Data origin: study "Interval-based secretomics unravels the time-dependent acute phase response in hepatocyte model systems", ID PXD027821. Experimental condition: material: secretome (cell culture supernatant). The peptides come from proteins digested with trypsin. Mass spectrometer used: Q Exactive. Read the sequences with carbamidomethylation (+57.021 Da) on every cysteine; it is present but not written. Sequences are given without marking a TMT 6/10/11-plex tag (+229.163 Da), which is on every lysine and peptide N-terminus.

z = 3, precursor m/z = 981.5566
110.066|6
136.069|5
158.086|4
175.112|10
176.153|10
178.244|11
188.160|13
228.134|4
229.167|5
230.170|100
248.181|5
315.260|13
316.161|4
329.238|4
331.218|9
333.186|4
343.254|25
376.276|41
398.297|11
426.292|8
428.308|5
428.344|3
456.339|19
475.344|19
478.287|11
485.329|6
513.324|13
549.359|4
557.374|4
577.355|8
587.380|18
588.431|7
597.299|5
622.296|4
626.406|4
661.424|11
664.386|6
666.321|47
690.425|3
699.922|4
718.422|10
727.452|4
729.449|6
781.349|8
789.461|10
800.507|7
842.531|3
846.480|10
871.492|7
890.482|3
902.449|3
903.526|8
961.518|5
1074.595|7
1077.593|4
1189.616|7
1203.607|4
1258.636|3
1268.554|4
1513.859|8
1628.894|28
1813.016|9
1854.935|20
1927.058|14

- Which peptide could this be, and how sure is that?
  PVSLTGKQEDDLANINQWVK
Probability correct: 0.99

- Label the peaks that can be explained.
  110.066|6 ?
136.069|5 ?
158.086|4 ?
175.112|10 ?
176.153|10 ?
178.244|11 ?
188.160|13 ?
228.134|4 ?
229.167|5 ?
230.170|100 whole tag
248.181|5 ?
315.260|13 ?
316.161|4 ?
329.238|4 ?
331.218|9 y3 2+
333.186|4 ?
343.254|25 ?
376.276|41 y1
398.297|11 a2
426.292|8 b2
428.308|5 ?
428.344|3 ?
456.339|19 ?
475.344|19 y2
478.287|11 ?
485.329|6 a3
513.324|13 b3
549.359|4 ?
557.374|4 ?
577.355|8 ?
587.380|18 ?
588.431|7 ?
597.299|5 ?
622.296|4 ?
626.406|4 b4
661.424|11 y3
664.386|6 ?
666.321|47 ?
690.425|3 ?
699.922|4 b9 2+
718.422|10 ?
727.452|4 b5
729.449|6 ?
781.349|8 ?
789.461|10 ?
800.507|7 ?
842.531|3 ?
846.480|10 ?
871.492|7 b12 2+
890.482|3 ?
902.449|3 ?
903.526|8 y5
961.518|5 ?
1074.595|7 ?
1077.593|4 b16 2+
1189.616|7 ?
1203.607|4 ?
1258.636|3 ?
1268.554|4 ?
1513.859|8 b10
1628.894|28 b11
1813.016|9 b13
1854.935|20 ?
1927.058|14 b14

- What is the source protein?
  Alpha-2-antiplasmin (SERPINF2, P08697), residues 190 to 209.